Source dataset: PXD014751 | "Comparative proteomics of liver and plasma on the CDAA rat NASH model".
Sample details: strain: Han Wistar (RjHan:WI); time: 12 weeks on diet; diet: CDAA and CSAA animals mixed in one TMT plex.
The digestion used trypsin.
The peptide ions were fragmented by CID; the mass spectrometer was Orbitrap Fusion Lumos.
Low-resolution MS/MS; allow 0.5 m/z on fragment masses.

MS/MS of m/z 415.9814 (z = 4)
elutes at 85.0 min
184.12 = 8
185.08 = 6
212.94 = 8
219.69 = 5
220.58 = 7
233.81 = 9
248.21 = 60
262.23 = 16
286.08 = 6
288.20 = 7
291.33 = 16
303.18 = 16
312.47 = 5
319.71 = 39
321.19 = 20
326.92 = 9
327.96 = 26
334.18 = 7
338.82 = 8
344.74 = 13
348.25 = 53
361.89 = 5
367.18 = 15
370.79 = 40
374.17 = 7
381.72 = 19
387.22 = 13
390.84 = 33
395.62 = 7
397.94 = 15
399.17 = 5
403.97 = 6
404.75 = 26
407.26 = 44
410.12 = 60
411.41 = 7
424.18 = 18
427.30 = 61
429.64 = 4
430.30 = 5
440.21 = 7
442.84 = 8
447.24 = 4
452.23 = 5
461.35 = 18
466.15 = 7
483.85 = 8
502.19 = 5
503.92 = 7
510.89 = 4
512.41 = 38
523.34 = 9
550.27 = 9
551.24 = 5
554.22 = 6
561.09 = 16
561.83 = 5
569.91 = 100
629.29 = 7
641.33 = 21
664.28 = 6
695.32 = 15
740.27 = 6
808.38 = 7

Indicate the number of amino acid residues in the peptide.
Residue count: 14.

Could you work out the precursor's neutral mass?
1659.896 Da, which is the difference m/z − 1.00728 multiplied by 4.

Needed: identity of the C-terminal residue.
R (arginine).

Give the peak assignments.
303.18 y3; 440.21 y4; 220.58 y4++; 554.22 y5; 641.33 y6; 321.19 y6++; 740.27 y7; 370.79 y7++; 427.30 y8++; 483.85 y9++; 512.41 y10++; 569.91 y11++; 367.18 b1; 184.12 b1++; 424.18 b2; 523.34 b3; 262.23 b3++; 319.71 b4++; 695.32 b5; 348.25 b5++; 808.38 b6; 404.75 b6++; 461.35 b7++; 510.89 b8++; 286.08 y3-NH3

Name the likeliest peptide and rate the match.
[TMT6plex]-HGVDGILVSNHGAR
Estimated probability: 99%